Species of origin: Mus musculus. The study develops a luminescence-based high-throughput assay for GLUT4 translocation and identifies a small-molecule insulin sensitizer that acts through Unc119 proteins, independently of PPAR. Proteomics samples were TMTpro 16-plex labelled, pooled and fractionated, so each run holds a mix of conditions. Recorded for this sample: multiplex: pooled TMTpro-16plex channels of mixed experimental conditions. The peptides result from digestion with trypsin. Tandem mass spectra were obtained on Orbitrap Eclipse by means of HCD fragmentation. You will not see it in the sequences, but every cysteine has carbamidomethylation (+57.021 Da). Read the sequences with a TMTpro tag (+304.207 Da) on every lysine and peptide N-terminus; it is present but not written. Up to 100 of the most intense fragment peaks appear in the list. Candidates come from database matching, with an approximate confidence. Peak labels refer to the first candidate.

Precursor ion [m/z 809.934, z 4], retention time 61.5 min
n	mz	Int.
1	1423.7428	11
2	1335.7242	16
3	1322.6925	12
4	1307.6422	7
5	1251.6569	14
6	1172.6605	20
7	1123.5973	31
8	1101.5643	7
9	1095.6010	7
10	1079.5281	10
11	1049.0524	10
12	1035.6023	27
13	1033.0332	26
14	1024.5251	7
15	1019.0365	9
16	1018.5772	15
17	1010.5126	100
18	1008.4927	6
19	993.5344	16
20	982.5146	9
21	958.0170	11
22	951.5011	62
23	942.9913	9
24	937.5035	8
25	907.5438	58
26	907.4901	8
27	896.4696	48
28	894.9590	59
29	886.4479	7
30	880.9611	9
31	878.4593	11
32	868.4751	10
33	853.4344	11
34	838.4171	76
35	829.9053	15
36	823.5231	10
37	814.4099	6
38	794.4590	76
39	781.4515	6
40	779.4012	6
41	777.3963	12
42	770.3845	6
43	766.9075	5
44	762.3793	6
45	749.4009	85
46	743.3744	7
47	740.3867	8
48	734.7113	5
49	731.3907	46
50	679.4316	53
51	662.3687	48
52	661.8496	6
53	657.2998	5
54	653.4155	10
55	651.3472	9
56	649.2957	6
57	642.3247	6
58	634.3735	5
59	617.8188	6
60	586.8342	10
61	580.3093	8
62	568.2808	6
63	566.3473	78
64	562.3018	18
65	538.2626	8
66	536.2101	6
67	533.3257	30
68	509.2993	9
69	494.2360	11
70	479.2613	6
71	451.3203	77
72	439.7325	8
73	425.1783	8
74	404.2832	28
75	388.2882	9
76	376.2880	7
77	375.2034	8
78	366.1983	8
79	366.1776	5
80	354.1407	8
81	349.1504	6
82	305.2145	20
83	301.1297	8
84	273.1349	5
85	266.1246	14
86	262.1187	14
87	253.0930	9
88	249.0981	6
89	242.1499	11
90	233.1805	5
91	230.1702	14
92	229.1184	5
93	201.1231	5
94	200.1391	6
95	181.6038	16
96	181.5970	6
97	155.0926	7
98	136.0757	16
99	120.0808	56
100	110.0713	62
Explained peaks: 110.0713 -> imm(H); 120.0808 -> imm(F); 136.0757 -> imm(Y); 201.1231 -> internal DL-CO; 229.1184 -> internal DL; 242.1499 -> internal LQ; 253.0930 -> internal HD; 262.1187 -> internal FN; 266.1246 -> internal HQ; 273.1349 -> internal YH-CO; 301.1297 -> internal YH; 305.2145 -> cleaved tag; 349.1504 -> internal SFN; 354.1407 -> internal THD; 366.1776 -> internal HDL; 375.2034 -> internal FNL; 376.2880 -> a1; 404.2832 -> b1; 425.1783 -> internal ATHD; 451.3203 -> y1; 479.2613 -> internal HDLL; 494.2360 -> internal HQLD; 509.2993 -> y6-H2O 2+; 533.3257 -> b2; 566.3473 -> y2; 586.8342 -> y7 2+; 634.3735 -> a3; 662.3687 -> b3; 679.4316 -> y3; 731.3907 -> b4-H2O; 734.7113 -> b16 3+; 749.4009 -> b4; 777.3963 -> b17 3+; 781.4515 -> y10 2+; 794.4590 -> y4; 829.9053 -> b12-NH3 2+; 838.4171 -> b12 2+; 853.4344 -> b19 3+; 868.4751 -> a5; 878.4593 -> b5-H2O; 886.4479 -> b13-NH3 2+; 894.9590 -> b13 2+; 896.4696 -> b5; 907.4901 -> y12 2+; 907.5438 -> y5; 942.9913 -> b14-NH3 2+; 951.5011 -> b14 2+; 958.0170 -> y13 2+; 982.5146 -> a6; 993.5344 -> y14 2+; 1010.5126 -> b6; 1018.5772 -> y6-NH3; 1024.5251 -> b15-NH3 2+; 1033.0332 -> b15 2+; 1035.6023 -> y6; 1049.0524 -> y15-NH3 2+; 1095.6010 -> a7; 1101.5643 -> b16 2+; 1123.5973 -> b7; 1172.6605 -> y7; 1251.6569 -> b8; 1322.6925 -> b9; 1335.7242 -> y8; 1423.7428 -> b10
Ranking: {"VEESFNLQATHDLLYHQLDIDK": 0.99}
Modified residues: only the fixed ones
Molecular formula: C133[13C]14H228N32[15N]4O45
Monoisotopic mass: 3235.7010 Da
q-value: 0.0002
Stretches of unproven order: H11-D12